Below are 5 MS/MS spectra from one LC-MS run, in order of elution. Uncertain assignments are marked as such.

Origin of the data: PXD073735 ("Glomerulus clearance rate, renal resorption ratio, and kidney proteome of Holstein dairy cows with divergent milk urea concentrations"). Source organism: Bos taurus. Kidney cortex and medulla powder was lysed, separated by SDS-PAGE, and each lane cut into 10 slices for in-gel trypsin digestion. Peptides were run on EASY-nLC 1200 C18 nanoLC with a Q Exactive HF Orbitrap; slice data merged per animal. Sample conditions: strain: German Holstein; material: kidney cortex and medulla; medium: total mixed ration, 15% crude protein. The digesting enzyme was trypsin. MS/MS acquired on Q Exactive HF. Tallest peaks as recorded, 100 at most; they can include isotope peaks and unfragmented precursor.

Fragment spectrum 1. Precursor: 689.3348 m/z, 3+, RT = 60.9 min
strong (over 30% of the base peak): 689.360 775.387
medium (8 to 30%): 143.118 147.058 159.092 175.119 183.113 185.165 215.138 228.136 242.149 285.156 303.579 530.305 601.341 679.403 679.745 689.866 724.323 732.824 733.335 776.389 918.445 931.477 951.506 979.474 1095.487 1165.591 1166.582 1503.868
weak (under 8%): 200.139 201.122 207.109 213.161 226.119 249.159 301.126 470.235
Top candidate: GLNLTTPGESDGFC[Propionamide]ANQLR isolated at M+2
How sure: very likely, 90%
Elemental formula: C86H138N26O31S
Protein's organism: Bos taurus
Measured neutral mass: 2064.983 Da (M+2 peak)
Order taken from the database: G1-N3, L4-T6, P7-D11, G12-F13, N16-L18
Peak identities:
175.119 y(1)
530.305 y(4)
601.341 y(5)
775.387 y(6)
979.474 y(8)
732.824 y(13)++
285.156 b(3)
724.323 y(13)-NH3++
143.118 a(2)
200.139 int LN-CO
215.138 int LT
228.136 int LN
242.149 int QL
776.389 y(6) iso1

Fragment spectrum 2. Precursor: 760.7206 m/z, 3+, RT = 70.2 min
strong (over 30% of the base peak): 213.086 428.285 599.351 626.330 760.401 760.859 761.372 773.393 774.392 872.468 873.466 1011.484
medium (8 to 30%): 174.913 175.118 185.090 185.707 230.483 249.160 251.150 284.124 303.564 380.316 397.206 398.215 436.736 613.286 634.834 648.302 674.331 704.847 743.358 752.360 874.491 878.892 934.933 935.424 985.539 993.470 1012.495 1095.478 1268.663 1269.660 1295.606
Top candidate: IHFLDPGSGSPDALVC[Propionamide]GNPALK isolated at M+1
How sure: very likely, 90%
Elemental formula: C101H159N27O31S
Protein's organism: Bos taurus
Measured neutral mass: 2279.140 Da (M+1 peak)
Order taken from the database: I1-H2, L4-D5, P6-S10, P11-A13, G17-N18, P19-K22
Peak identities:
428.285 y(4)
599.351 y(6)
773.393 y(7)
872.468 y(8)
436.736 y(8)++
985.539 y(9)
1268.663 y(12)
634.834 y(12)++
251.150 b(2)
398.215 b(3)
626.330 b(5)
1011.484 b(10)
993.470 b(10)-H2O
185.090 int SP
213.086 int DP
284.124 int PDA
397.206 int PDAL
774.392 y(7) iso1
873.466 y(8) iso1
1012.495 b(10) iso1
1269.660 y(12) iso1

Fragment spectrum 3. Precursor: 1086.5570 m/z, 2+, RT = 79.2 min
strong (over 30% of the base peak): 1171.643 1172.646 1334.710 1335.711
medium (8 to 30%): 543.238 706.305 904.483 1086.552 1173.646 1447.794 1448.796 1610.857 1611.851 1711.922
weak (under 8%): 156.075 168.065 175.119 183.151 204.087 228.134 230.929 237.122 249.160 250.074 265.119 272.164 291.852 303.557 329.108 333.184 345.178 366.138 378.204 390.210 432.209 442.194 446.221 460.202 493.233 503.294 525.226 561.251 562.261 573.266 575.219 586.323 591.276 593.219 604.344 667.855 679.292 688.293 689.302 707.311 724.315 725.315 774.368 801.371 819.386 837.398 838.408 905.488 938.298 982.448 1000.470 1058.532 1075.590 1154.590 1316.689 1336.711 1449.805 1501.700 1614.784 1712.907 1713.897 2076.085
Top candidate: DSSGLTYIYPGISNVTLGGTR isolated at M+1
How sure: near certain, 99%
Elemental formula: C95H151N25O33
Protein's organism: Bos taurus
Measured neutral mass: 2171.099 Da (M+1 peak)
Order taken from the database: D1-L5, P10-I12, S13-V15, G19-T20
Peak identities:
175.119 y(1)
333.184 y(3)
390.210 y(4)
503.294 y(5)
604.344 y(6)
904.483 y(9)
1171.643 y(12)
586.323 y(12)++
1334.710 y(13)
667.855 y(13)++
1447.794 y(14)
1610.857 y(15)
1711.922 y(16)
460.202 b(5)
561.251 b(6)
724.315 b(7)
837.398 b(8)
1000.470 b(9)
1316.689 y(13)-H2O
329.108 b(4)-H2O
442.194 b(5)-H2O
543.238 b(6)-H2O
706.305 b(7)-H2O
819.386 b(8)-H2O
982.448 b(9)-H2O
432.209 a(5)
228.134 int LGG
237.122 int TY-CO
265.119 int TY
345.178 int SSGL
378.204 int LTY
707.311 b(7)-H2O iso1
725.315 b(7) iso1
838.408 b(8) iso1
905.488 y(9) iso1
1172.646 y(12) iso1
1173.646 y(12) iso2
1335.711 y(13) iso1
1336.711 y(13) iso2
1448.796 y(14) iso1
1449.805 y(14) iso2
1611.851 y(15) iso1

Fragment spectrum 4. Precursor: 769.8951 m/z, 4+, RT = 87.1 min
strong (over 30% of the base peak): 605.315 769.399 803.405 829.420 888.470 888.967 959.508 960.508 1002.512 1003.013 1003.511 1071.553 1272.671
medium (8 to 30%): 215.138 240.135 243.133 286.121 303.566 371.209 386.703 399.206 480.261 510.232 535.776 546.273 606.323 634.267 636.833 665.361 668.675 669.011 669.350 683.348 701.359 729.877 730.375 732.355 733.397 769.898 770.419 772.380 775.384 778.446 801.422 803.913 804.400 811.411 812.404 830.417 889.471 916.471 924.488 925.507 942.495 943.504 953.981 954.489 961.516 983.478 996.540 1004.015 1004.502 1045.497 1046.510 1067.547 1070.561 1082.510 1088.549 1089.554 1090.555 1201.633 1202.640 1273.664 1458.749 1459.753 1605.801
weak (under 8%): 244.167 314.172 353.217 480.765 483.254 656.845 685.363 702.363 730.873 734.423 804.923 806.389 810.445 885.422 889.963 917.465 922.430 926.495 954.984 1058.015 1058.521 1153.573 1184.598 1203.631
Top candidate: APALGGSFAGLEPMGLFWALEPEKPFWR isolated at M+2
How sure: near certain, 98%
Elemental formula: C148H212N34O36S
Measured neutral mass: 3075.551 Da (M+2 peak)
Order taken from the database: A1-A3, G5-F8, A9-G10, G15-L16, P22-K24, P25-R28
Peak identities:
605.315 y(4)
959.508 y(7)
480.261 y(7)++
1088.549 y(8)
1201.633 y(9)
1272.671 y(10)
636.833 y(10)++
1458.749 y(11)
729.877 y(11)++
1605.801 y(12)
803.405 y(12)++
888.470 y(14)++
953.981 y(15)++
1002.512 y(16)++
668.675 y(16)+++
240.135 b(3)
353.217 b(4)
701.359 b(8)
829.420 b(10)
942.495 b(11)
1071.553 b(12)
535.776 y(8)-H2O++
1184.598 y(9)-NH3
1058.015 y(17)-H2O++
683.348 b(8)-H2O
811.411 b(10)-H2O
924.488 b(11)-H2O
801.422 a(10)
215.138 int LE-CO
243.133 int LE
286.121 int PMG
314.172 int ALE
371.209 int WAL
399.206 int PMGL
483.254 int PALGGS
546.273 int PMGLF
732.355 int PMGLFW
480.765 y(7)++ iso1
606.323 y(4) iso1
669.011 y(16)+++ iso1
669.350 y(16)+++ iso2
702.363 b(8) iso1
730.375 y(11)++ iso1
730.873 y(11)++ iso2
803.913 y(12)++ iso1
830.417 b(10) iso1
888.967 y(14)++ iso1
889.471 y(14)++ iso2
943.504 b(11) iso1
954.489 y(15)++ iso1
954.984 y(15)++ iso2
960.508 y(7) iso1
961.516 y(7) iso2
1003.013 y(16)++ iso1
1003.511 y(16)++ iso2
1004.015 y(16)++ iso3
1058.521 y(17)-H2O++ iso1
1089.554 y(8) iso1
1090.555 y(8) iso2
1202.640 y(9) iso1
1273.664 y(10) iso1
1459.753 y(11) iso1

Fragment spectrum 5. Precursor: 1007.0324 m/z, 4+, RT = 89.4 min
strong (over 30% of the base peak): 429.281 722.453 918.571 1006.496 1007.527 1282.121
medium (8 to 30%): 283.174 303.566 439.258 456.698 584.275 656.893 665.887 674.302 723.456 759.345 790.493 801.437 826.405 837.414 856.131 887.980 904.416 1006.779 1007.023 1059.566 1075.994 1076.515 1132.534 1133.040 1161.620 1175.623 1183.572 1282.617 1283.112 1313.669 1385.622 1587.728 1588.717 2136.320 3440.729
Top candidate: KNPLGLVPVLETSLGQLIYESAITC[Propionamide]EYLDEAYPGKK isolated at M+2
How sure: toss-up, 50%
Also possible: KNPLGLVPVLETSLGQ[Deamidated]LIYESAITC[Propionamide]EYLDEAYPGKK isolated at M+1 [long shot, 10%]
The extra dalton could be deamidation or an isotope peak.
Measured neutral mass: 4024.100 Da (M+2 peak)
Peak identities (top candidate):
429.281 y(4)
1587.728 y(13)
1075.994 y(18)++
1132.534 y(19)++
722.453 b(7)
918.571 b(9)
665.887 b(13)-H2O++
283.174 int PGK
723.456 b(7) iso1
1133.040 y(19)++ iso1